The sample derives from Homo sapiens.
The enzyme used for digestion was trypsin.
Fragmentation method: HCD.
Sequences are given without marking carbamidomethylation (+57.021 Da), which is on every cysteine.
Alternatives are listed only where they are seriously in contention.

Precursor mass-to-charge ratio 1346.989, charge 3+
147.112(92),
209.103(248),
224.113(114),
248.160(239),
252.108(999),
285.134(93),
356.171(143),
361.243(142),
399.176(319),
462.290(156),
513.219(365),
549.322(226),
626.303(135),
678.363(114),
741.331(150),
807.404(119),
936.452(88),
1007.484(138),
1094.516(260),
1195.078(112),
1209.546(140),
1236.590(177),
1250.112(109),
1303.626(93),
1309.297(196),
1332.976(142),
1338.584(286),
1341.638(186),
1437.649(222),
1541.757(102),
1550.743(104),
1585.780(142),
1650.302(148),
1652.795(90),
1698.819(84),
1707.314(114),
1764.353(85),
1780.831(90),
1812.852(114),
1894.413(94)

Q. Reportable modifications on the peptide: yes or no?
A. Yes. What should be reported: carbamylation on the N-terminus.

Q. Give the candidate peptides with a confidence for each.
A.
* (+43.01)-AHFNLDESGVLSLDRVESVFETLVEDSAEEESTLTK [almost certain]

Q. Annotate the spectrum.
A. {"147.112": "y1", "224.113": "a2", "248.160": "y2", "252.108": "b2", "285.134": "internal HF", "361.243": "y3", "399.176": "b3", "462.290": "y4", "513.219": "b4", "549.322": "y5", "626.303": "b5", "678.363": "y6", "741.331": "b6", "807.404": "y7", "936.452": "y8", "1007.484": "y9", "1094.516": "y10", "1209.546": "y11", "1236.590": "b22-NH3 2+", "1338.584": "y12", "1437.649": "y13", "1541.757": "y28 2+", "1550.743": "y14", "1707.314": "y31 2+", "1780.831": "y16", "1894.413": "y34 2+"}

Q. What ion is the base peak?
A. mz=252.108; ion=b2; description=the first 2 residues (AH), charge 1+

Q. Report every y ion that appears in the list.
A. y1, y2, y3, y4, y5, y6, y7, y8, y9, y10, y11, y12, y13, y14, y16, y28, y31 and y34.

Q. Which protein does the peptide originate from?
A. Hypoxia up-regulated protein 1 (HYOU1, Q9Y4L1), residues 541 to 576.

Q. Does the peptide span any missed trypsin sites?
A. Total missed: 1 (after R15).